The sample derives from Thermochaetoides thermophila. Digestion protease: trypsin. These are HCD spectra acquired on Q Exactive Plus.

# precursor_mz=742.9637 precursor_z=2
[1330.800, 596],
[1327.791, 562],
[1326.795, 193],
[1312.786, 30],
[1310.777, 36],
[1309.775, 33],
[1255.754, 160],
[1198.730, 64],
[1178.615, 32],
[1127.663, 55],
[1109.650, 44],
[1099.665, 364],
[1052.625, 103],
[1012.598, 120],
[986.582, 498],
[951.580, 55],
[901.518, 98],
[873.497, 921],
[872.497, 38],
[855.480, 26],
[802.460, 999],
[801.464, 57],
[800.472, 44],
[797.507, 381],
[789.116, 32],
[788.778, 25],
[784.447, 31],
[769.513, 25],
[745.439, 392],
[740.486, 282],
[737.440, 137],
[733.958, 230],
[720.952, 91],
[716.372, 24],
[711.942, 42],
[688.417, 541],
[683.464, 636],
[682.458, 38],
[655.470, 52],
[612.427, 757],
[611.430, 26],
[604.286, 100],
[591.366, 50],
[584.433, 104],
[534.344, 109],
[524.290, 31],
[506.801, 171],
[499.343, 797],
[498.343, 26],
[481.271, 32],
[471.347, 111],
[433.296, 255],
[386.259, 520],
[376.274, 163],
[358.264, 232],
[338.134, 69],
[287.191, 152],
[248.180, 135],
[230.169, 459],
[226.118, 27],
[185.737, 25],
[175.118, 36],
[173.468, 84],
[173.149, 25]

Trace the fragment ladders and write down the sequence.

The 2+ precursor ion, m/z 742.9637, has neutral mass 1483.913 Da.

The y series is read from the C-terminus and starts from water plus a proton (19.018):
y1 376.274: +357.256 = K(+229.16)
y2 433.296: +57.022 = G
y3 534.344: +101.048 = T
y4 591.366: +57.022 = G
y5 688.417: +97.051 = P
y6 745.439: +57.022 = G
y7 802.460: +57.021 = G
y8 873.497: +71.037 = A
y9 986.582: +113.085 = L/I
y10 1099.665: +113.083 = L/I
y11 1198.730: +99.065 = V
The whole peptide (MH+) lies 286.19 above the last y ion, matching G with the terminal +229.16

From a start of one proton (1.007), the b ions read from the N-terminal end:
b1 287.191: +286.184 = G with the terminal +229.16
b2 386.259: +99.068 = V
b3 499.343: +113.084 = L/I
b4 612.427: +113.084 = L/I
b5 683.464: +71.037 = A
b6 740.486: +57.022 = G
b7 797.507: +57.021 = G
b9 951.580: +154.073 = a gap that could be G + P
b10 1052.625: +101.045 = T
b11 1109.650: +57.025 = G
Subtract the last b ion from the whole peptide (MH+, less water): 357.26 = K(+229.16)

So the match is (tmt)-GVLLAGGPGTGK(tmt), and its mass works out to 1483.913 Da. These steps cannot tell L from I.

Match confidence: 0.99
Assignments: intact tag = 230.169, b1 = 287.191, a2 = 358.264, y1 = 376.274, b2 = 386.259, y2 = 433.296, a3 = 471.347, b3 = 499.343, y3 = 534.344, a4 = 584.433, y4 = 591.366, b4 = 612.427, a5 = 655.470, b5 = 683.464, y5 = 688.417, p-H2O(2+) = 733.958, b6 = 740.486, y6 = 745.439, a7 = 769.513, y7-H2O = 784.447, b7 = 797.507, y7 = 802.460, y8-H2O = 855.480, y8 = 873.497, b9 = 951.580, y9 = 986.582, b10 = 1052.625, y10 = 1099.665, b11 = 1109.650, y11 = 1198.730